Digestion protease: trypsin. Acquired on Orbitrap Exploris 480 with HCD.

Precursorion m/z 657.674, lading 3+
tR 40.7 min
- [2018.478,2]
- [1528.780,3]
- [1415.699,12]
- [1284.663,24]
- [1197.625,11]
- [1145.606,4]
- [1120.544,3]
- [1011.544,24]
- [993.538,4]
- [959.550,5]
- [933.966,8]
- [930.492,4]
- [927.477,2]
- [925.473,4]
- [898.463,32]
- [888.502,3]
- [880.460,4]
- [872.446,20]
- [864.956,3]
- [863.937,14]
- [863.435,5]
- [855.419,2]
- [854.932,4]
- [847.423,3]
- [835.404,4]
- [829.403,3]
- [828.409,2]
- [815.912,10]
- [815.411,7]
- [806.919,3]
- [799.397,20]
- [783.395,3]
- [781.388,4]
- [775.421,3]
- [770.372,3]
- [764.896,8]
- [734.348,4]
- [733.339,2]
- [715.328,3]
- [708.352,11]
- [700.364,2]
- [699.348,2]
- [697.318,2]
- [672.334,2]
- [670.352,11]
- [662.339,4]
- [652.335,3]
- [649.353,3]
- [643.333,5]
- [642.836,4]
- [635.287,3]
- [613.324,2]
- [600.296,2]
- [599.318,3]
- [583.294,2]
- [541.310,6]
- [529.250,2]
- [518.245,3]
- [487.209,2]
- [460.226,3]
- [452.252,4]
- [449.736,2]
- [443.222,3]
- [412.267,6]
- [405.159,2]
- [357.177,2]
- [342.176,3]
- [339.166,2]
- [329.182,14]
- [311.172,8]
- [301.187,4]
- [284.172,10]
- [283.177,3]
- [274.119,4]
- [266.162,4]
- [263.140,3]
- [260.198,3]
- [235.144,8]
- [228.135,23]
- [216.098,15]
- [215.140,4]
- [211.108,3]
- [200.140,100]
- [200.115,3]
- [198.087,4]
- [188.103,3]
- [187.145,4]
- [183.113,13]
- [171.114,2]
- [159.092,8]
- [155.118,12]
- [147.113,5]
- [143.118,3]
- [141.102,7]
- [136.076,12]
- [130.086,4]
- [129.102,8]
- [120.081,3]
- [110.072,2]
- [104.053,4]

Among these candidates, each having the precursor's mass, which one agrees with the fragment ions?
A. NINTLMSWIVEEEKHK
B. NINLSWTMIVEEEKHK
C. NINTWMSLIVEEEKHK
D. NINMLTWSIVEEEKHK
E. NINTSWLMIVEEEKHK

A fits best. Ion matches (b and y): 22 for A, 13 for B, 16 for C, 15 for D and 16 for E.

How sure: confident
Ion assignments: y1 at 147.113, y2 at 284.172, y3 at 412.267, y4 at 541.310, y5 at 670.352, y6 at 799.397, y7 at 898.463, y7(2+) at 449.736, y8 at 1011.544, y9 at 1197.625, y9(2+) at 599.318, y10 at 1284.663, y10(2+) at 642.836, y11 at 1415.699, y11(2+) at 708.352, y12 at 1528.780, y12(2+) at 764.896, y13(2+) at 815.411, y14(2+) at 872.446, b2 at 228.135, b3 at 342.176, b4 at 443.222, y1-H2O at 129.102, y1-NH3 at 130.086, y2-H2O at 266.162, y5-H2O at 652.335, y6-H2O at 781.388, y7-H2O at 880.460, y8-H2O at 993.538, y11-H2O(2+) at 699.348, y14-H2O(2+) at 863.435, y14-NH3(2+) at 863.937, b2-NH3 at 211.108, a2 at 200.140, int TL-CO at 187.145, int NT-CO at 188.103, int NT-H2O at 198.087, int TL at 215.140, int NT at 216.098, int SW at 274.119, int INT-H2O at 311.172, int INT at 329.182, int MSW at 405.159, int NTLM at 460.226, int LMSW at 518.245, imm. M at 104.053, imm. H at 110.072, imm. W at 159.092, y10(2+) iso1 at 643.333, y13(2+) iso1 at 815.912